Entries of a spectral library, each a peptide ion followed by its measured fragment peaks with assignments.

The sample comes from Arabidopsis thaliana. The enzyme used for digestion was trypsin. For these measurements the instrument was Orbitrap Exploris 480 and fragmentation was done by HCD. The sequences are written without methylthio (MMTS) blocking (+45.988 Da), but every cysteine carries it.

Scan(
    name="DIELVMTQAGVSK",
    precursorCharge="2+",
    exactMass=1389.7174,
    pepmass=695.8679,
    mz_array=np.array([120.081, 129.103, 130.087, 136.076, 141.103, 147.113, 156.103, 157.098, 175.108, 183.114, 185.165, 197.129, 201.124, 203.122, 213.160, 215.140, 216.134, 225.124, 227.299, 228.135, 229.119, 231.117, 233.096, 234.146, 243.135, 257.125, 296.198, 301.153, 311.172, 324.193, 328.189, 330.167, 333.214, 339.167, 340.150, 342.203, 343.144, 356.194, 356.219, 358.162, 361.156, 384.214, 390.236, 402.209, 412.210, 425.243, 429.246, 432.193, 439.226, 442.212, 443.255, 457.234, 460.224, 461.273, 471.207, 471.246, 489.213, 531.260, 542.320, 560.287, 570.269, 570.316, 571.261, 572.305, 588.282, 589.333, 657.304, 669.341, 672.371, 673.360, 687.353, 690.380, 701.362, 743.404, 777.404, 800.435, 803.410, 804.403, 821.421, 902.480, 903.469, 919.405, 920.490, 1015.564, 1033.574, 1144.609, 1162.618, 1189.539]),
    intensity_array=np.array([1, 5, 3, 2, 2, 5, 2, 1, 1, 2, 3, 3, 100, 2, 2, 11, 3, 2, 3, 1, 56, 1, 1, 16, 14, 1, 2, 2, 1, 3, 1, 3, 4, 2, 2, 4, 2, 2, 1, 78, 3, 3, 16, 1, 1, 1, 2, 3, 2, 1, 2, 6, 1, 18, 1, 28, 4, 1, 2, 3, 4, 6, 2, 5, 6, 10, 1, 1, 2, 1, 2, 34, 2, 2, 1, 1, 5, 3, 70, 3, 2, 2, 52, 2, 21, 3, 15, 2]),
    assignment=["", "y1-18", "y1-17", "", "", "y1", "", "int GV", "", "", "int LV-28", "", "a2", "int VM-28", "int LV", "int IE-28", "y2-18", "int IE-18", "", "int AGV", "b2", "int VM", "int MT", "y2", "int IE", "int QAG", "", "int TQA", "", "int ELV-18", "", "a3", "y3", "", "b3-18", "int ELV", "int MTQ-18", "int QAGV", "int IEL", "b3", "int MTQ", "", "y4", "y8-18^2", "", "", "", "int MTQA", "", "", "a4", "", "int VMTQ", "y5", "", "b4", "", "", "a5", "", "", "b5", "", "y6-17", "", "y6", "", "", "y7-18", "y7-17", "p-17^2", "y7", "b6", "", "", "", "y8-18", "", "y8", "y9-18", "y9-17", "", "y9", "y10-18", "y10", "y11-18", "y11", ""]
)
Probability correct: 99%

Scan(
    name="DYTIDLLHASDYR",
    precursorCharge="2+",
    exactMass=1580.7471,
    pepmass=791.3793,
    mz_array=np.array([129.103, 136.076, 158.093, 169.134, 175.120, 187.145, 197.129, 201.124, 206.092, 209.104, 215.140, 227.289, 227.305, 229.119, 233.093, 251.103, 251.151, 265.119, 279.098, 312.156, 321.157, 322.188, 330.167, 334.141, 336.119, 338.183, 342.203, 344.146, 352.151, 360.193, 362.135, 374.673, 380.146, 411.163, 415.255, 431.214, 443.250, 447.225, 448.209, 453.209, 471.293, 475.220, 479.263, 487.758, 493.230, 495.175, 524.249, 540.240, 543.282, 545.271, 558.277, 590.248, 601.813, 608.258, 611.280, 637.332, 643.330, 652.337, 659.374, 676.321, 693.344, 693.405, 703.332, 721.343, 730.328, 731.312, 733.868, 748.339, 752.361, 759.443, 782.376, 816.413, 834.429, 844.399, 861.423, 865.440, 871.531, 872.524, 943.493, 948.488, 966.490, 970.594, 971.484, 971.601, 974.508, 1027.044, 1042.520, 1043.537, 1071.523, 1072.508, 1089.535, 1099.518, 1129.552, 1134.659, 1185.597, 1202.619, 1226.573, 1244.582, 1286.642, 1303.665]),
    intensity_array=np.array([1, 7, 2, 2, 9, 8, 1, 1, 1, 2, 5, 3, 2, 3, 2, 48, 2, 2, 30, 2, 3, 1, 19, 7, 3, 100, 4, 1, 3, 1, 25, 9, 30, 8, 1, 2, 2, 2, 2, 2, 2, 9, 2, 3, 4, 1, 3, 10, 1, 6, 2, 8, 5, 15, 32, 2, 1, 10, 2, 2, 2, 1, 8, 8, 1, 4, 3, 72, 3, 1, 3, 2, 2, 2, 44, 2, 2, 4, 2, 1, 4, 2, 5, 2, 26, 1, 4, 1, 2, 4, 62, 2, 2, 2, 1, 24, 3, 14, 1, 16]),
    assignment=["", "imm Y", "y1-17", "", "y1", "int TI-28", "int TI-18", "int ID-28", "", "int HA", "int TI", "", "", "int ID", "", "a2", "int LH", "int YT", "b2", "int TID-18", "y2-17", "int LHA", "int TID", "", "", "y2", "int IDL", "", "a3", "", "b3-18", "y6^2", "b3", "int HASD", "", "y7^2", "int TIDL", "", "", "y3", "", "b4-18", "int DLLH", "y8^2", "b4", "", "", "y4", "", "y9^2", "", "b5-18", "y10^2", "b5", "y5", "", "y11-18^2", "y11^2", "", "", "a6", "", "b6-18", "b6", "y6-18", "y6-17", "y12^2", "y6", "", "", "p-18^2", "b7-18", "b7", "y7-17", "y7", "", "", "", "a8", "", "", "", "b8", "", "y8", "", "b9", "", "y9-18", "y9-17", "y9", "", "b10", "", "y10-17", "y10", "b11-18", "b11", "y11-17", "y11"]
)
Probability correct: 99%